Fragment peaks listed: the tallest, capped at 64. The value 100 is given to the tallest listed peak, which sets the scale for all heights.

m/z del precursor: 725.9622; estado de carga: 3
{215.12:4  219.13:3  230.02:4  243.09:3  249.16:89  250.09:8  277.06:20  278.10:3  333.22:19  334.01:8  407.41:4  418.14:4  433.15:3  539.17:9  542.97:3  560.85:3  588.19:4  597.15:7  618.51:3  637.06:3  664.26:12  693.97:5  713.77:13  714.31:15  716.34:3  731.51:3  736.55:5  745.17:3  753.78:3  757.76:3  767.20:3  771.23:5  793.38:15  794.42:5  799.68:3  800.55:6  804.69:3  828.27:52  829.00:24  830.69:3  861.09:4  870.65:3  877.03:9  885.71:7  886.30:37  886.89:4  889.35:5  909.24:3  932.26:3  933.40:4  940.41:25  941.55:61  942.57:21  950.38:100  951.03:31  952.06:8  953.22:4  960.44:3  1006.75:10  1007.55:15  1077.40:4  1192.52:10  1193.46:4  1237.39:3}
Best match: YIEDGGDSFDHFESEDSAR
Conf.: 0.99
Runners-up: none
PTMs: none; Theoretical neutral mass: 2174.8665 Da; Bond coverage: 12 of 18; Measured neutral mass: 2174.865 Da; Residues the ladder does not order: S8-F9, S14-D16, S17-R19
Marked peaks:
- y3, 333.22
- y6, 664.26
- y7, 793.38
- y8, 940.41
- y9, 1077.40
- y9²⁺, 539.17
- y10, 1192.52
- y12²⁺, 713.77
- y13²⁺, 771.23
- y15²⁺, 828.27
- y16²⁺, 886.30
- y17²⁺, 950.38
- y18²⁺, 1006.75
- b2, 277.06
- y16-H2O²⁺, 877.03
- y17-H2O²⁺, 941.55
- a2, 249.16
- y7+i, 794.42
- y10+i, 1193.46

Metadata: organism=Arabidopsis thaliana. Conditions of this sample: genotype: DCS6 overexpression (YFP tag); treatment: immunoprecipitation bait DCS6 (YFP tag). The enzyme used for digestion was trypsin. Measured on Orbitrap Fusion (HCD). Low-resolution MS/MS; allow 0.5 m/z on fragment masses.